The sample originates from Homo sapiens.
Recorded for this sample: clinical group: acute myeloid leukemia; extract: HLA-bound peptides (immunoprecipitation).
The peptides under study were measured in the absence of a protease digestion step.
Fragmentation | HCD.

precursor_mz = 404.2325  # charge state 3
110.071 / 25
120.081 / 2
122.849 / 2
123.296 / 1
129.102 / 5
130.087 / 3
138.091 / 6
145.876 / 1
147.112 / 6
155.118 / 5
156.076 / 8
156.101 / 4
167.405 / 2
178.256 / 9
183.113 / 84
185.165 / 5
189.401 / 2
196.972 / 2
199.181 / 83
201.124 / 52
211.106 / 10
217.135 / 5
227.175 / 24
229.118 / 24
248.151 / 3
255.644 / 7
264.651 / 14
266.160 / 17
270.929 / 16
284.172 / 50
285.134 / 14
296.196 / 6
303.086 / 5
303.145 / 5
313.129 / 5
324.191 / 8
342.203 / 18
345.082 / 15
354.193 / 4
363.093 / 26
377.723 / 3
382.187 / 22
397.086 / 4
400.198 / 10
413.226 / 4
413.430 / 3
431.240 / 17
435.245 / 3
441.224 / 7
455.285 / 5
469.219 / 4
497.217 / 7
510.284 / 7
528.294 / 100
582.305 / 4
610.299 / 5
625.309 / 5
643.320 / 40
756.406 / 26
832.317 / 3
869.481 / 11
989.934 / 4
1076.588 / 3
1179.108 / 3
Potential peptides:
* EVILIDPFHK (99%)
PTMs: none
Formula: C58H91N13O15
Theoretical neutral mass: 1209.6758 Da
Precursor mass error: -0.1 ppm
Share of listed intensity explained: 68%
Protein: Large ribosomal subunit protein eL15 (RPL15, P61313)
Position in protein: 131-140
Protein's organism: Homo sapiens
Residues whose order the peaks leave open: E1-V2
Interpreted peaks: 110.071 = immonium H, 120.081 = immonium F, 129.102 = y1-H2O, 130.087 = y1-NH3, 147.112 = y1, 199.181 = int(IL-CO), 201.124 = a2, 211.106 = b2-H2O, 227.175 = int(IL), 229.118 = b2, 264.651 = y4 2+, 266.160 = y2-H2O, 284.172 = y2, 285.134 = int(FH), 324.191 = b3-H2O, 342.203 = b3, 382.187 = int(PFH), 413.226 = y3-H2O, 431.240 = y3, 435.245 = y7 2+, 455.285 = b4, 497.217 = int(DPFH), 510.284 = y4-H2O, 528.294 = y4, 625.309 = y5-H2O, 643.320 = y5, 756.406 = y6, 869.481 = y7